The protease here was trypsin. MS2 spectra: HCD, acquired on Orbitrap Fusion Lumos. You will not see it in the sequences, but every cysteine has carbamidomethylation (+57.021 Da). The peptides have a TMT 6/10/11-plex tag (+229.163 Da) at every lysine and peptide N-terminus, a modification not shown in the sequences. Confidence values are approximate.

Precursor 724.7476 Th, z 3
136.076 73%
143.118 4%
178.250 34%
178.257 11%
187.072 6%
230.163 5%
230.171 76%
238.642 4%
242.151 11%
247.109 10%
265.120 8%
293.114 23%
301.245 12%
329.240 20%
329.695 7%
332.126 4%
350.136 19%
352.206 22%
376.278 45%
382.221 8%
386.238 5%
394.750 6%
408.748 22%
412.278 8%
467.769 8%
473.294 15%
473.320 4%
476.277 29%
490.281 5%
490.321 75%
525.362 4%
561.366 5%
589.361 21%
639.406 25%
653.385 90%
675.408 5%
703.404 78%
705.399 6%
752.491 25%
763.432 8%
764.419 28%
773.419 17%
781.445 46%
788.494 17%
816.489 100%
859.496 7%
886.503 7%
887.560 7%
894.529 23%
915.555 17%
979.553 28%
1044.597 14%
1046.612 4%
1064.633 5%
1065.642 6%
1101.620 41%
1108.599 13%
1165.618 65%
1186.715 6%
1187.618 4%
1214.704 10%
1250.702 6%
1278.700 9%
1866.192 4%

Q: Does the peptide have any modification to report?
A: Yes, it has oxidation on M2.

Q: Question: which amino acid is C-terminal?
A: Lysine, written K.

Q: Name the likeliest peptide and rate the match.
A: VM[+15.9949]INIYEGLLQYNK (prob. 0.99)

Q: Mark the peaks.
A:
136.076: imm. Y
187.072: EG internal
230.171: whole tag
242.151: LQ internal
265.120: YE-CO internal
293.114: YE internal
301.245: a1
329.240: b1
332.126: YEG-H2O internal
350.136: YEG internal
376.278: y1
412.278: b2-CH4SO
473.294: y2-NH3
476.277: b2
490.321: y2
525.362: b3-CH4SO
561.366: a3
589.361: b3
639.406: b4-CH4SO
653.385: y3
675.408: a4
703.404: b4
752.491: b5-CH4SO
763.432: y4-H2O
764.419: y4-NH3
781.445: y4
788.494: a5
816.489: b5
894.529: y5
915.555: b6-CH4SO
979.553: b6
1044.597: b7-CH4SO
1064.633: y7
1065.642: y7 iso1
1101.620: b8-CH4SO
1108.599: b7
1165.618: b8
1214.704: b9-CH4SO
1250.702: a9
1278.700: b9

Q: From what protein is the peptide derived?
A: 4-phytase (Dhaf_0453, B8G1Z7), residues 71 to 84.

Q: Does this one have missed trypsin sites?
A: None present.

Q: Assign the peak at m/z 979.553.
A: m/z 979.553 represents b6, namely the first 6 residues (VMINIY), charge 1+.

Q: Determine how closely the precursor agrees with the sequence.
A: The computed m/z is 724.7428; the error is therefore +6.6 ppm.